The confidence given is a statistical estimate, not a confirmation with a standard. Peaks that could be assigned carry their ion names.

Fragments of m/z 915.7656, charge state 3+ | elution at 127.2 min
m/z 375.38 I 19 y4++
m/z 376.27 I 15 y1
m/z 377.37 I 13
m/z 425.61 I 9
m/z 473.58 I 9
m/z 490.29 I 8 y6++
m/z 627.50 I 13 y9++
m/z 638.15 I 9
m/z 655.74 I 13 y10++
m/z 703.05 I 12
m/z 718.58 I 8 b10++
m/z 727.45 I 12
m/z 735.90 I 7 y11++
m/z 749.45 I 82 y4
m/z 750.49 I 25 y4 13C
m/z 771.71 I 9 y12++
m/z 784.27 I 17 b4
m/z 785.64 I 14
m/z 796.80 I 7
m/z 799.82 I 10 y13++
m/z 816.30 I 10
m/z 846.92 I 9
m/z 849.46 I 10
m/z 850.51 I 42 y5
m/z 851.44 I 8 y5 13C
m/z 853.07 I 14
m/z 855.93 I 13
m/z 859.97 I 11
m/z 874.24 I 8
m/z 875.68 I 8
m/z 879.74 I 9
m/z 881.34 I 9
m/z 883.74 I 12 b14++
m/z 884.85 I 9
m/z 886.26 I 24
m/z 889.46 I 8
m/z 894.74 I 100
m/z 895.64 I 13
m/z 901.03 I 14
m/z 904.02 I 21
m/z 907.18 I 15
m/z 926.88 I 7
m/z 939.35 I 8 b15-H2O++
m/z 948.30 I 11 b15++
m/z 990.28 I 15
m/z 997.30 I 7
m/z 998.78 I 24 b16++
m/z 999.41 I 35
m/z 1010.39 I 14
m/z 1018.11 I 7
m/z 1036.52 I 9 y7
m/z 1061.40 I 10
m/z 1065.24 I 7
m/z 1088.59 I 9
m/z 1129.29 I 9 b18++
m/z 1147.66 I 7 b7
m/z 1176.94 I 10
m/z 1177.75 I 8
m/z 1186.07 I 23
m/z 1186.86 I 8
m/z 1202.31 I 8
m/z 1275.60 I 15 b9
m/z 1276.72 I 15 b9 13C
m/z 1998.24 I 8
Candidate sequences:
* [+229.1629]-M[+15.9949]PYFEFSGAC[+57.0215]GGC[+57.0215]GETPYLK[+229.1629], 99%
Molecular formula: C117[13C]8H183N25[15N]2O36S3; Calculated monoisotopic mass: 2744.2690 Da; Matched intensity: 40%; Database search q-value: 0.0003; Observed mass: 2744.275 Da; Order taken from the database: M1-F4, E5-S7, G12-C13, P17-Y18

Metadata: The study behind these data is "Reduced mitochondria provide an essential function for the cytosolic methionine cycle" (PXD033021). The sample comes from Paratrimastix pyriformis. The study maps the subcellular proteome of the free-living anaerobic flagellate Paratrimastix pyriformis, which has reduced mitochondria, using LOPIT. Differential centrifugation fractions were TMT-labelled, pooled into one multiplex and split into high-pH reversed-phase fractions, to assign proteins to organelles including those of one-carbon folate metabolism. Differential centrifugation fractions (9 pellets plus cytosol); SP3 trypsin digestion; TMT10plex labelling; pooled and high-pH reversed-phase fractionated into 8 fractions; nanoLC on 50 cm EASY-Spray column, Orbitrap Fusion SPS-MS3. Sample conditions: material: cells; tmt channels: differential centrifugation subcellular fractions (LOPIT). The enzyme used for digestion was trypsin. Run on Orbitrap Fusion, fragmented with CID. Fragment m/z values are accurate only to about 0.5.